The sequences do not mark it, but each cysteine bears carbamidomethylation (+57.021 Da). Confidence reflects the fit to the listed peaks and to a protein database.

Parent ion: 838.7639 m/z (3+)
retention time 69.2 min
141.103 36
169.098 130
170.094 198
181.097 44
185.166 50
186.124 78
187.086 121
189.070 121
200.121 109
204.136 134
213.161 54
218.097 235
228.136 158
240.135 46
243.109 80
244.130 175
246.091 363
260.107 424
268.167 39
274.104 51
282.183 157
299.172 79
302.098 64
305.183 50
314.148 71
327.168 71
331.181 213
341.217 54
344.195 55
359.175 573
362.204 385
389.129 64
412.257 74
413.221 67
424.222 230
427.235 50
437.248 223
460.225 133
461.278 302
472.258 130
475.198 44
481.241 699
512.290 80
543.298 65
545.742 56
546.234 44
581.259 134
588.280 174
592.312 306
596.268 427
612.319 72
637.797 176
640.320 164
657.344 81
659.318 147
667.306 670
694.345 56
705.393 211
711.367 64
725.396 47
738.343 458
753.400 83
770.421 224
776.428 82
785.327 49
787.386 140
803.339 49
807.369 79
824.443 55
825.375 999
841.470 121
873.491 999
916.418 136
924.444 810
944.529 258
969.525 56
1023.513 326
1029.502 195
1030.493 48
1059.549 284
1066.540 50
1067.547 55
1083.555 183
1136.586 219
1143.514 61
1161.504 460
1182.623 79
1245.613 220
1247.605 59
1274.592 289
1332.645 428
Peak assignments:
| m/z | ion |
|---|---|
| 204.136 | y2+ |
| 305.183 | y3+ |
| 362.204 | y4+ |
| 461.278 | y5+ |
| 592.312 | y6+ |
| 705.393 | y7+ |
| 776.428 | y8+ |
| 873.491 | y9+ |
| 437.248 | y9++ |
| 944.529 | y10+ |
| 1059.549 | y11+ |
| 1245.613 | y13+ |
| 1332.645 | y14+ |
| 189.070 | b2+ |
| 260.107 | b3+ |
| 359.175 | b4+ |
| 472.258 | b5+ |
| 543.298 | b6+ |
| 657.344 | b7+ |
| 770.421 | b8+ |
| 841.470 | b9+ |
| 969.525 | b10+ |
| 1083.555 | b11+ |
| 1182.623 | b12+ |
| 186.124 | y2-H2O+ |
| 344.195 | y4-H2O+ |
| 640.320 | b7-NH3+ |
| 753.400 | b8-NH3+ |
| 824.443 | b9-NH3+ |
| 1066.540 | b11-NH3+ |
| 331.181 | a4+ |
| 228.136 | internal GAV |
| 240.135 | internal APA |
| 244.130 | internal VSG |
| 274.104 | internal SGE |
| 282.183 | internal PAL |
| 299.172 | internal LAN |
| 302.098 | internal GED |
| 314.148 | internal AQN |
| 341.217 | internal GAVL |
| 389.129 | internal SGED |
| 412.257 | internal LANI |
| 413.221 | internal PALM |
| 512.290 | internal PALMV |
| 1067.547 | b11-NH3+ isotope |
Peptide: MGAVLANIAQNVSGEDAPALMVGTGK - near certain
Elemental formula: C106H180N30O36S2 | Calculated monoisotopic mass: 2513.2618 Da | Mass error: +3.2 ppm | Backbone bonds with an ion: 22 of 25 | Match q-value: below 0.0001 | Observed mass: 2513.270 Da

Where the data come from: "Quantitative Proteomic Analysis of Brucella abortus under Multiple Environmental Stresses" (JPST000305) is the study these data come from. The sample originates from Brucella abortus. Brucella abortus was exposed for 3 h to seven single stresses (serum, nutrient starvation, acid/heat/salt/osmotic, peroxide/nitric oxide, oxygen deficiency, iron limitation, polymyxin B) and a combined multi-stress, then compared with a control grown in tryptic soy broth. Label-free proteomics quantified the proteome changes, with two biological and two technical replicates per condition. Sample details: strain: 104-M; material: cells. Digestion protease: trypsin. The instrument was Q Exactive.